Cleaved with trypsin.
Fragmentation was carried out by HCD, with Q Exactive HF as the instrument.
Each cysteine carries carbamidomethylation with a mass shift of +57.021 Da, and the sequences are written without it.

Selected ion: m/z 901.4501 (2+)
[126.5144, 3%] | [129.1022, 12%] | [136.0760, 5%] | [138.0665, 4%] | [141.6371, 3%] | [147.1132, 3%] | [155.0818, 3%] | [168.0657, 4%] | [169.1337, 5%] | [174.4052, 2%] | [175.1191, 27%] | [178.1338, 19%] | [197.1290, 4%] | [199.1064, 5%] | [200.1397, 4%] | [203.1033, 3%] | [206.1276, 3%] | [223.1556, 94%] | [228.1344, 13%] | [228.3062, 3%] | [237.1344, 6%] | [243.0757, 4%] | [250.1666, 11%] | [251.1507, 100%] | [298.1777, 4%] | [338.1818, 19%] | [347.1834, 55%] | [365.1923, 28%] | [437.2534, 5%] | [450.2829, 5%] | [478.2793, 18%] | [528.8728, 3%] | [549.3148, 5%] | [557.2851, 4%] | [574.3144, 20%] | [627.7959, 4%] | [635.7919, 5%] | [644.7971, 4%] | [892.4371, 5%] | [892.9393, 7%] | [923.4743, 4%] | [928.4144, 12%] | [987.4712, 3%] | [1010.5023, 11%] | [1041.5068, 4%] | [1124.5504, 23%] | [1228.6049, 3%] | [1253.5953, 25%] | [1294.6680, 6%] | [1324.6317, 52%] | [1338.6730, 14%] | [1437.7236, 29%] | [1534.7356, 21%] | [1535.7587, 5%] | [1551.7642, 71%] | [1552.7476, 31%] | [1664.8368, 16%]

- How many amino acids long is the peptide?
  The peptide has 15 residues.

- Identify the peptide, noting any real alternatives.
  HLNLAENSSYVHVYR
P(correct): 99%

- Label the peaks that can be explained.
  136.0760 -> imm(Y), 175.1191 -> y1, 200.1397 -> internal-LN-CO, 223.1556 -> a2, 228.1344 -> internal-LN, 237.1344 -> internal-VH, 251.1507 -> b2, 338.1818 -> y2, 347.1834 -> b3-H2O, 365.1923 -> b3, 437.2534 -> y3, 450.2829 -> a4, 478.2793 -> b4, 549.3148 -> b5, 557.2851 -> y4-NH3, 574.3144 -> y4, 892.4371 -> precursor-H2O++, 892.9393 -> precursor-NH3++, 923.4743 -> y7, 1010.5023 -> y8, 1124.5504 -> y9, 1228.6049 -> b11, 1253.5953 -> y10, 1324.6317 -> y11, 1437.7236 -> y12, 1534.7356 -> y13-NH3, 1551.7642 -> y13, 1664.8368 -> y14